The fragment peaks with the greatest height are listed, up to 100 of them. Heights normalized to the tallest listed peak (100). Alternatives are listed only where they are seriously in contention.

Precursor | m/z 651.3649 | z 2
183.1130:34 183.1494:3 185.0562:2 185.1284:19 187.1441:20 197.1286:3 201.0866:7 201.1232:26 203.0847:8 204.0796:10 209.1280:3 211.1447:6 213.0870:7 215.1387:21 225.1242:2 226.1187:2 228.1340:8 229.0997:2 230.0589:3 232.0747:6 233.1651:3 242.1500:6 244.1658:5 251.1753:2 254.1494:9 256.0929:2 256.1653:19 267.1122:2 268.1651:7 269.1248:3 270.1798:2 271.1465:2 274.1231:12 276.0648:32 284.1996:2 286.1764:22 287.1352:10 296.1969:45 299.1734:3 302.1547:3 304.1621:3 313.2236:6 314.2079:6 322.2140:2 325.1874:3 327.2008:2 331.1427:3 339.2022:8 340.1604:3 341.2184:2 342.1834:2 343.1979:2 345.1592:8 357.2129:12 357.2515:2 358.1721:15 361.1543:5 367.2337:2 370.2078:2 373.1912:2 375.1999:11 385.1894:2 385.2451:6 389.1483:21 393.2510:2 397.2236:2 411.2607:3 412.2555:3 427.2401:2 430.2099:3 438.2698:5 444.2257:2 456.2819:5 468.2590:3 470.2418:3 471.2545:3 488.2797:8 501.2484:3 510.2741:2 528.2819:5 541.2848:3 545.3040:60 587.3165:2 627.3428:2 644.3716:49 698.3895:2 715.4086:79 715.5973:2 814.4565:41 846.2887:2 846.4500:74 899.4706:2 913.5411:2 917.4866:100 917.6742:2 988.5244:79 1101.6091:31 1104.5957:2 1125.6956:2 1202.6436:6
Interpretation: VTLAAMAVGIAER (near certain, 99%)
Mods: none; Molecular formula: C56H100N16O17S; Precursor error: -1.6 ppm; Share of listed intensity explained: 80%; Backbone bonds with an ion: 10 of 12; Source protein: Isobutyryl-CoA dehydrogenase, mitochondrial (LMXM_27_0930, E9AYZ5); Location: 272-284; Species: Leishmania mexicana; Precursor neutral mass: 1300.715 Da; Stretches of unproven order: V1-T2, E12-R13
What each peak is:
183.1130	b2-H2O
185.1284	internal LA
187.1441	internal TL-CO
197.1286	internal TL-H2O
201.0866	internal AE
201.1232	b2
203.0847	internal AM
215.1387	internal TL
228.1340	internal AVG
242.1500	internal GIA
256.1653	internal LAA
268.1651	internal TLA-H2O
270.1798	internal VGI
274.1231	internal AAM
286.1764	internal TLA
287.1352	y2-NH3
296.1969	b3-H2O
302.1547	internal MAV
304.1621	y2
314.2079	b3
341.2184	internal AVGI
345.1592	internal AAMA
357.2129	internal TLAA
357.2515	a4
358.1721	y3-NH3
367.2337	b4-H2O
373.1912	internal AMAV
375.1999	y3
385.2451	b4
438.2698	b5-H2O
456.2819	b5
471.2545	y4-NH3
488.2797	y4
528.2819	y5-NH3
545.3040	y5
587.3165	b6
627.3428	y6-NH3
644.3716	y6
698.3895	y7-NH3
715.4086	y7
814.4565	b9
846.4500	y8
899.4706	y9-H2O
917.4866	y9
988.5244	y10
1101.6091	y11

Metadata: The analysed material came from Leishmania mexicana MHOM/GT/2001/U1103. The sample: strain: MHOM/GT/2001/U1103 Cas9 T7; material: flagellar skeletons (axonemes) of promastigotes; genotype: parental (Cas9 T7); extract: detergent- and salt-insoluble flagellar skeleton fraction. Proteolysis: trypsin. Mass spectrometer Q Exactive, fragmentation HCD.